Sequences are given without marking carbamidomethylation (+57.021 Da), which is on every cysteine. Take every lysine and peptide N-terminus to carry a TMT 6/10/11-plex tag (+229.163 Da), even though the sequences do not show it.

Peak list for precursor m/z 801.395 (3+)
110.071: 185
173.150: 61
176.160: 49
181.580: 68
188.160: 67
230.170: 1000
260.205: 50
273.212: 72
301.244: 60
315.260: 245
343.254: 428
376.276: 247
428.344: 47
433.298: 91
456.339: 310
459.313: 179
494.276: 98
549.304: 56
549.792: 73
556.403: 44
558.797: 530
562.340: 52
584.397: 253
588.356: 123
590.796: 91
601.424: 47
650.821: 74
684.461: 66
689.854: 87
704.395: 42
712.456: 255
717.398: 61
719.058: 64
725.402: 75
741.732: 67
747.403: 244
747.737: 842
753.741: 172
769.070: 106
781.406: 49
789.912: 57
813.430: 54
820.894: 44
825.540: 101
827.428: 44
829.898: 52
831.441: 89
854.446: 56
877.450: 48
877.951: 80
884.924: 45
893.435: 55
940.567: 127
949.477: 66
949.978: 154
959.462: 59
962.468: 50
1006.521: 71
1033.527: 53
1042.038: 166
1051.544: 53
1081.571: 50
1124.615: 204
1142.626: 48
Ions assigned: 376.28 is y1, 1051.54 is y6, 590.80 is y7++, 343.25 is b1, 456.34 is b2, 584.40 is b3, 712.46 is b4, 825.54 is b5, 940.57 is b6, 459.31 is y2-CH4SO, 588.36 is y3-CH4SO, 717.40 is y4-CH4SO, 831.44 is y5-CH4SO, 1033.53 is y6-H2O, 558.80 is y7-CH4SO++, 1124.62 is b8-H3PO4, 315.26 is a1, 428.34 is a2, 556.40 is a3, 684.46 is a4, 230.17 is intact tag
Plausible peptides: {"LLQQIDS[Phospho]DERNEEM[Oxidation]K": 0.99}
PTMs: phosphorylation on S7 and oxidation on M14
Chemical formula: C91[13C]8H167N24[15N]2O38PS
Calculated mass: 2401.1602 Da
Source protein: Ribosome quality control complex subunit 2 (PF3D7_1202600, A0A144A0J9)
Protein positions: 1548-1562
Organism: Plasmodium falciparum
Precursor neutral mass: 2401.163 Da

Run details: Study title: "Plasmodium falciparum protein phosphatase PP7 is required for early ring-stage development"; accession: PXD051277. The analysed material came from Plasmodium falciparum 3D7. Sample conditions: strain: 3D7 DiCre PP7-HA:loxP; material: schizonts (saponin-lysed parasite pellet); medium: RPMI 1640 with Albumax II in human erythrocytes; extract: SMOAC phosphopeptide enrichment, basic reversed-phase fractionation; tmt channels: vehicle (DMSO) vs rapamycin-induced PP7 disruption, 5 each; fraction: fraction 4. Digested with trypsin. Spectra from Orbitrap Eclipse, fragmentation method HCD.